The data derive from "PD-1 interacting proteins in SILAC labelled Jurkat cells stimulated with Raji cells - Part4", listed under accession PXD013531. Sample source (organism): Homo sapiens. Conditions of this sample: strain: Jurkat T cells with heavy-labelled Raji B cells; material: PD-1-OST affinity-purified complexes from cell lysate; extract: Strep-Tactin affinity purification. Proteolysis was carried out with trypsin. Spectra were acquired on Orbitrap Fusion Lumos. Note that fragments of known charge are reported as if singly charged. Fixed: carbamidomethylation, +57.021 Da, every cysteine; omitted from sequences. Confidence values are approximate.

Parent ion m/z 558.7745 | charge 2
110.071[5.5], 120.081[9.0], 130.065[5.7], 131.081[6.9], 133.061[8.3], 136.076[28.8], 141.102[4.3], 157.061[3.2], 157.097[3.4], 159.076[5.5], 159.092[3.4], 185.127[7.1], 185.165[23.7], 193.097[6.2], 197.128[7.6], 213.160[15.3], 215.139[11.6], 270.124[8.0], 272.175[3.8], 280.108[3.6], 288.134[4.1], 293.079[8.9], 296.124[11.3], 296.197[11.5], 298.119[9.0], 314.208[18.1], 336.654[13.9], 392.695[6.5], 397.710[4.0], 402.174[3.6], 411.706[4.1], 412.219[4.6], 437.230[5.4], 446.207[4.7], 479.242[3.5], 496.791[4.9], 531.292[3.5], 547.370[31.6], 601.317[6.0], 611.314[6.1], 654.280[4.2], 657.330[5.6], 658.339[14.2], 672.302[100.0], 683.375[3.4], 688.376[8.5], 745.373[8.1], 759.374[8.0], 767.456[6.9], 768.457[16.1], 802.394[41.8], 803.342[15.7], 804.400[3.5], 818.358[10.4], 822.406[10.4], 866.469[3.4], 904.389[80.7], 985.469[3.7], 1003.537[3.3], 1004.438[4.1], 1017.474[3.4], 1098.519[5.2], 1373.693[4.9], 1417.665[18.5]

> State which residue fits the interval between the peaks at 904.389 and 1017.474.
Gap of 113.085 observed, consistent with residue mass 113.084 for leucine or isoleucine (L/I).

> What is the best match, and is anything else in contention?
VLTMPETCR(+10.01)
Estimated confidence: 99%
Could also be: -

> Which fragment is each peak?
- 185.127: y1
- 185.165: a2
- 197.128: internal-LT-18
- 213.160: b2
- 215.139: internal-LT
- 296.197: b3-18
- 314.208: b3
- 336.654: y5^2
- 402.174: y6^2
- 446.207: y3
- 672.302: y5
- 803.342: y6
- 904.389: y7
- 1017.474: y8

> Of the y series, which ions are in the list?
y1, y3, y5, y6, y7 and y8.

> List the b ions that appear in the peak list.
b2 and b3.

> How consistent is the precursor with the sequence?
Referenced to the computed m/z of 558.7744, the error is +0.2 ppm.